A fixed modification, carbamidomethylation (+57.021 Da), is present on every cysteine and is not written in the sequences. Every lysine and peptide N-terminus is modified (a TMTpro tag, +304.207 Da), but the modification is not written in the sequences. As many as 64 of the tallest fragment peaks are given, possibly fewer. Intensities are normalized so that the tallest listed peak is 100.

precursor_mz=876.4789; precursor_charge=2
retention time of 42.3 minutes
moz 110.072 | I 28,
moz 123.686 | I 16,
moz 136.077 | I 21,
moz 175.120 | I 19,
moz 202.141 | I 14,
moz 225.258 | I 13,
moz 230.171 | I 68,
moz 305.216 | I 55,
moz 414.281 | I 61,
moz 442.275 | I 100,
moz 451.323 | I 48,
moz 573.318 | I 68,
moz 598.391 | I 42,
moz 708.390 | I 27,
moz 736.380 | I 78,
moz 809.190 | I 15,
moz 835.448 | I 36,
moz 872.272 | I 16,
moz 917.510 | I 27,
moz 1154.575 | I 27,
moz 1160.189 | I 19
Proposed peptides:
1. HMYVFGDFK (almost certain)
Formula: C71[13C]14H124N14[15N]4O19S; Error: +4.0 ppm; Bonds covered: 6 of 8; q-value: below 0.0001
Identified fragments: [(442.275, "b1"), (736.380, "b3"), (573.318, "b2"), (414.281, "a1"), (305.216, "tag ion"), (451.323, "y1"), (598.391, "y2"), (835.448, "b4"), (110.072, "imm(H)"), (917.510, "y5"), (1154.575, "b7"), (708.390, "a3"), (136.077, "imm(Y)")]

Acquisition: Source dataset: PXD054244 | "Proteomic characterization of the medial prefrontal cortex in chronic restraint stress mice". Sample species: Mus musculus. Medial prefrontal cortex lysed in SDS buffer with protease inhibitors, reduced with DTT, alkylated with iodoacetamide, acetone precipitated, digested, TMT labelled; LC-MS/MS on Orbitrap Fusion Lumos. The sample: material: medial prefrontal cortex. Proteins were proteolysed with trypsin. Instrument: Orbitrap Fusion Lumos.